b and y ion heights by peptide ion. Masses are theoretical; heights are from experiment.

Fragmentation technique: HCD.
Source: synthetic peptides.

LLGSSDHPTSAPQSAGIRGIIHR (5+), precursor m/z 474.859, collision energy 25
-----
175.119=4% y1
227.175=22% b2
284.197=1% b3
307.863=1% y8 3+
312.178=1% y2
331.542=2% y9 3+
360.553=4% y10 3+
425.262=1% y3
432.780=1% y7 2+
435.590=66% y12 3+
459.269=2% y13 3+
461.291=25% y8 2+
496.809=24% y9 2+
498.243=2% b10 2+
533.762=5% b11 2+
540.325=100% y10 2+
554.313=3% y16 3+
582.288=1% b12 2+
599.999=2% y17 3+
604.355=22% y11 2+
638.342=2% y18 3+
646.318=1% b13 2+
652.881=38% y12 2+
667.352=14% y19 3+
688.399=2% y13 2+
696.363=8% y20 3+
715.370=15% y21 3+
731.916=2% y14 2+
782.439=1% y15 2+
830.966=4% y16 2+
1066.516=5% b11
-----

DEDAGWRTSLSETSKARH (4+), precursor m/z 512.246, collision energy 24
-----
156.077=22% y1
245.077=17% b2
350.198=2% y6 2+
360.104=4% b3
458.248=5% y12 3+
514.778=2% y9 2+
520.274=4% y13 3+
539.281=23% y14 3+
558.294=2% y10 2+
562.961=25% y15 3+
601.303=100% y16 3+
608.818=2% y11 2+
644.317=4% y17 3+
699.390=2% y6
-----

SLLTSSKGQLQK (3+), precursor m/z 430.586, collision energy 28
-----
147.113=26% y1
201.123=42% b2
275.171=4% y2
314.207=3% b3
351.219=2% y6 2+
388.255=4% y3
394.735=11% y7 2+
438.251=36% y8 2+
488.775=84% y9 2+
508.293=4% b10 2+
516.314=4% y4
545.317=100% y10 2+
573.336=36% y5
601.859=4% y11 2+
701.430=11% y6
788.462=11% y7
875.495=25% y8
976.542=5% y9
-----

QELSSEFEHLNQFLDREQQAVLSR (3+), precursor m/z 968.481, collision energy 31
-----
175.119=24% y1
258.108=70% b2
262.151=5% y2
371.193=29% b3
375.235=8% y3
458.225=4% b4
474.303=5% y4
543.804=45% y9 2+
545.341=5% y5
601.318=11% y10 2+
657.860=7% y11 2+
673.399=5% y6
731.394=10% y12 2+
795.423=11% y13 2+
801.458=12% y7
852.445=60% y14 2+
908.987=61% y15 2+
930.500=10% y8
977.516=100% y16 2+
1042.038=52% y17 2+
1086.601=17% y9
1115.572=69% y18 2+
1180.093=30% y19 2+
1200.553=3% b10
1223.609=57% y20 2+
1267.125=81% y21 2+
1323.667=53% y22 2+
1388.188=5% y23 2+
-----

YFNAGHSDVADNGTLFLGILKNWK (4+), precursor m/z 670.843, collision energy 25
-----
147.113=2% y1
311.139=28% b2
333.192=1% y2
345.653=1% b6 2+
389.169=1% b7 2+
425.182=5% b3
429.763=2% y7 2+
446.683=3% b8 2+
447.235=3% y3
486.305=3% y8 2+
496.217=6% b9 2+
496.219=6% b4
501.961=1% y13 3+
531.736=2% b10 2+
540.303=2% y14 3+
559.840=6% y9 2+
563.982=2% y15 3+
575.330=2% y4
589.249=3% b11 2+
616.382=7% y10 2+
646.271=3% b12 2+
664.358=1% y18 3+
674.781=2% b13 2+
688.414=4% y5
690.299=1% b6
695.416=14% y12 2+
710.044=3% y19 3+
725.305=2% b14 2+
729.052=6% y20 3+
752.438=12% y13 2+
752.731=10% y21 3+
781.847=1% b15 2+
790.745=100% y22 3+
809.951=16% y14 2+
839.768=30% y23 3+
845.470=12% y15 2+
858.520=9% y7
895.004=3% y16 2+
952.517=2% y17 2+
971.604=3% y8
991.427=4% b9
996.033=4% y18 2+
1062.464=2% b10
1118.672=3% y9
1177.491=2% b11
-----

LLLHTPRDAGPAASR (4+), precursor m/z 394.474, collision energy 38
-----
167.098=2% y3 2+
175.119=76% y1
227.175=50% b2
262.151=42% y2
315.172=11% y7 2+
333.188=100% y3
340.259=1% b3
404.225=96% y4
412.546=3% y12 3+
450.241=3% y13 3+
450.736=1% y9 2+
473.777=12% b8 2+
477.318=4% b4
499.262=28% y10 2+
501.278=10% y5
509.296=10% b9 2+
537.806=35% b10 2+
549.786=21% y11 2+
558.299=13% y6
578.366=3% b5
618.316=9% y12 2+
629.337=12% y7
674.858=2% y13 2+
744.363=7% y8
1074.605=2% b10
-----

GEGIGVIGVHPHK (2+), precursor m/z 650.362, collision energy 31
-----
147.113=15% y1
187.071=17% b2
244.093=43% b3
284.172=11% y2
357.177=9% b4
381.224=60% y3
414.198=3% b5
472.277=24% y9 2+
513.267=16% b6
518.283=13% y4
528.819=5% y10 2+
557.330=18% y11 2+
617.352=5% y5
621.851=3% y12 2+
674.373=65% y6
782.441=4% b9
787.457=80% y7
886.526=17% y8
919.500=16% b10
943.547=100% y9
1113.653=10% y11
-----

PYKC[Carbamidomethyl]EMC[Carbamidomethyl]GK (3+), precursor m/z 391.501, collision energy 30
-----
147.113=18% y1
204.134=24% y2
261.123=12% b2
275.128=4% b4 2+
339.649=3% b5 2+
364.165=48% y3
389.218=3% b3
392.643=2% y6 2+
405.170=2% b6 2+
456.690=46% y7 2+
495.205=35% y4
538.222=55% y8 2+
624.248=19% y5
784.279=100% y6
912.374=12% y7
-----

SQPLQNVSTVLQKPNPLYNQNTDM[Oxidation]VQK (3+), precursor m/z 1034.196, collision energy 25
-----
147.113=4% y1
216.098=100% b2
275.171=4% y2
313.151=12% b3
374.240=4% y3
426.235=16% b4
521.275=12% y4
547.251=1% y9 2+
554.293=13% b5
636.302=4% y5
668.336=8% b6
733.851=15% y12 2+
737.350=4% y6
767.405=24% b7
817.947=1% b15 2+
839.399=15% y14 2+
851.393=7% y7
854.437=4% b8
903.446=25% y15 2+
923.015=1% b17 2+
967.475=11% y16 2+
979.451=6% y8
1004.547=1% b18 2+
1024.017=38% y17 2+
1054.553=5% b10
1061.568=1% b19 2+
1073.552=12% y18 2+
1093.494=15% y9
1124.076=17% y19 2+
1125.598=8% b20 2+
1167.592=87% y20 2+
1217.126=19% y21 2+
1256.558=11% y10
1274.147=34% y22 2+
1295.695=3% b12
1338.177=22% y23 2+
1394.719=6% y24 2+
1423.790=1% b13
1443.245=59% y25 2+
1466.694=6% y12
1580.737=1% y13
1677.790=11% y14
1805.885=1% y15
-----